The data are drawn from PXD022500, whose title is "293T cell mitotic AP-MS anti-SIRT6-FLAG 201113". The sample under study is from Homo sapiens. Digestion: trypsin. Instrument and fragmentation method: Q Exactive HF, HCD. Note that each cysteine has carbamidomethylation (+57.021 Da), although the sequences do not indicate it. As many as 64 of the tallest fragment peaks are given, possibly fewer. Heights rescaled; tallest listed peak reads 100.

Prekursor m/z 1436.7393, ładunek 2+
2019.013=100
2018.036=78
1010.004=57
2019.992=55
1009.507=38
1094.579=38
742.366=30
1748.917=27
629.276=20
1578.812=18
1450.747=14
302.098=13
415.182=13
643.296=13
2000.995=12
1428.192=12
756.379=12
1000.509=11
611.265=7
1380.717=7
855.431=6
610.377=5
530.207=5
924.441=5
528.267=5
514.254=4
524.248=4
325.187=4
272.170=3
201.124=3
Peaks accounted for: 610.377 y5, 1094.579 y9, 1450.747 y13, 1578.812 y15, 1748.917 y17, 2018.036 y20, 629.276 b6, 742.366 b7, 855.431 b8, 1009.507 b10, 2000.995 y20-NH3, 1000.509 y20-H2O++, 611.265 b6-H2O, 201.124 a2, 1428.192 precursor-NH3++, 302.098 int(DEG), 415.182 int(DEGL)
Candidate sequences:
  EVVDEGLIPGDGLGAAGLDSSFYGHLKR	0.90
Modifications: none
Calculated mass: 2871.4403 Da
Precursor mass error: +8.3 ppm
Intensity explained: 56%
Backbone bonds with an ion: 9 of 27
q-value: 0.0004